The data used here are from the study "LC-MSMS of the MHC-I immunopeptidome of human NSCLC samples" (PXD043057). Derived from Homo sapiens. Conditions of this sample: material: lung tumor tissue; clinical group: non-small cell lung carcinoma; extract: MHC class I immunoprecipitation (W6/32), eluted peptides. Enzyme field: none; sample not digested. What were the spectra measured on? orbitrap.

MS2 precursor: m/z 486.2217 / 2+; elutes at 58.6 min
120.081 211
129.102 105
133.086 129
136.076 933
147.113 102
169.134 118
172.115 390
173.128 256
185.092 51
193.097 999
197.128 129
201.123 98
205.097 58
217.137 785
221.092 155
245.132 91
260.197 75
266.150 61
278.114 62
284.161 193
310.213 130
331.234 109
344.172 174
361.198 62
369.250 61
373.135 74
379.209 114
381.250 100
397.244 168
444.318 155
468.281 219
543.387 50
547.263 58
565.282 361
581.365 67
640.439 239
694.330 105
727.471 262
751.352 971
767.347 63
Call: GYGEGFRW
Match confidence: 0.99
Formula: C46H58N12O12; Precursor neutral mass: 970.429 Da
Assigned peaks:
120.081 211 Imm-F
129.102 105 ?
133.086 129 ?
136.076 933 Imm-Y
147.113 102 ?
169.134 118 ?
172.115 390 ?
173.128 256 ?
185.092 51 ?
193.097 999 a2
197.128 129 ?
201.123 98 ?
205.097 58 y1
217.137 785 ?
221.092 155 b2
245.132 91 ?
260.197 75 ?
266.150 61 ?
278.114 62 b3
284.161 193 ?
310.213 130 ?
331.234 109 ?
344.172 174 y2-17
361.198 62 y2
369.250 61 ?
373.135 74 ?
379.209 114 ?
381.250 100 ?
397.244 168 ?
444.318 155 ?
468.281 219 ?
543.387 50 ?
547.263 58 ?
565.282 361 y4
581.365 67 ?
640.439 239 ?
694.330 105 y5
727.471 262 ?
751.352 971 y6
767.347 63 b7